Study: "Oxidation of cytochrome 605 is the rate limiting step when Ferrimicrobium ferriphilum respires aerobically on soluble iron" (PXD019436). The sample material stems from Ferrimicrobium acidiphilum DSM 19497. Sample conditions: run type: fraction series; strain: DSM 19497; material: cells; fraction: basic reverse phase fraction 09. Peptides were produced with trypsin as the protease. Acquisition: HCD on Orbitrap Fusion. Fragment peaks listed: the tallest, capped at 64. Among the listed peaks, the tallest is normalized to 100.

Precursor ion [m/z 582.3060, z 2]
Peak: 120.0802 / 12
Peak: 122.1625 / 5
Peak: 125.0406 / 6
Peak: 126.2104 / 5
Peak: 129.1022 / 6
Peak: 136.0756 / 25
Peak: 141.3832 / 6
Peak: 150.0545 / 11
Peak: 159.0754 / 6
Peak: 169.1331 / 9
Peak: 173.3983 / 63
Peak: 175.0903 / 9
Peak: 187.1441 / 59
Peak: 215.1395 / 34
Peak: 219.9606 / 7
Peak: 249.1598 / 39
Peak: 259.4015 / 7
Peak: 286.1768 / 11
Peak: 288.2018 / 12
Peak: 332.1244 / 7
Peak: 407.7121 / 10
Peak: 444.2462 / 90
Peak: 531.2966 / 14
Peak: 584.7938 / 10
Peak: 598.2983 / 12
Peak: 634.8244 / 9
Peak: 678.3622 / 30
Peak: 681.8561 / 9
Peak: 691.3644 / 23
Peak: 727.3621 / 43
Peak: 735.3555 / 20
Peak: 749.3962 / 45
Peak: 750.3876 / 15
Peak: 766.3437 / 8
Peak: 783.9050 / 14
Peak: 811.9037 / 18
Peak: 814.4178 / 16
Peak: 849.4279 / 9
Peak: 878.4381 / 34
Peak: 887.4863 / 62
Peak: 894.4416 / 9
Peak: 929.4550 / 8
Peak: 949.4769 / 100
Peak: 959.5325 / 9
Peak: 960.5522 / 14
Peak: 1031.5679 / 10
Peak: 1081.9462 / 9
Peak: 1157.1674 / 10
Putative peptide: TLAEAFQDLR
Assignment confidence: very high, 99%
Lower-ranked matches: nothing close
Modified residues: none
Chemical formula: C51H82N14O17
Calculated mass: 1162.5982 Da
Neutral mass: 1162.597 Da
Order taken from the database: T1-L2, F6-D8, L9-R10
Peak annotations: 120.0802 imm(F), 187.1441 a2, 215.1395 b2, 286.1768 b3, 288.2018 y2, 678.3622 y5, 749.3962 y6, 878.4381 y7, 949.4769 y8